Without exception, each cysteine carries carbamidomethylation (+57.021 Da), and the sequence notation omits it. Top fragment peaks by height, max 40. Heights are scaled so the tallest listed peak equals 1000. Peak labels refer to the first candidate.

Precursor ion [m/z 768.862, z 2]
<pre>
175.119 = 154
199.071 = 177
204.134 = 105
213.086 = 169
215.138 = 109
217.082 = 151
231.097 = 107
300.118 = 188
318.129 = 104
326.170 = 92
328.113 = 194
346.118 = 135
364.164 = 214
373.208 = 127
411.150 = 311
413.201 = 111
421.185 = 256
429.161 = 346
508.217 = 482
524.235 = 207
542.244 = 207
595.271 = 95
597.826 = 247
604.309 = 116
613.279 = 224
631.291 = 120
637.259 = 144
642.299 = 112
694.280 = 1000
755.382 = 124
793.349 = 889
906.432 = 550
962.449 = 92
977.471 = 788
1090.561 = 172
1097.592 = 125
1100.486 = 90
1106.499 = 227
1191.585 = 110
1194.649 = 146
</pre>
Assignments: 694.28 y7, 793.35 y8, 977.47 y10, 906.43 y9, 508.22 y5, 429.16 b4-H2O, 421.19 y4, 613.28 b6-H2O, 364.16 y3, 542.24 b5-H2O, 328.11 b3-H2O, 199.07 b2-H2O, 1090.56 y11, 213.09 int(ET-H2O), 217.08 b2, 637.26 y6, 631.29 b6, 215.14 int(TL), 231.10 int(ET), 204.13 y2, 318.13 a3
Best candidate: ESETLAIVGESGCGK
Confidence: 99%
Matched intensity: 70%; Bonds covered: 11 of 14; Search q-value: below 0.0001

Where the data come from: The study covers Alteromonas macleodii and Ruegeria pomeroyi DSS-3. Cleaved with trypsin. For these measurements the instrument was Orbitrap Fusion.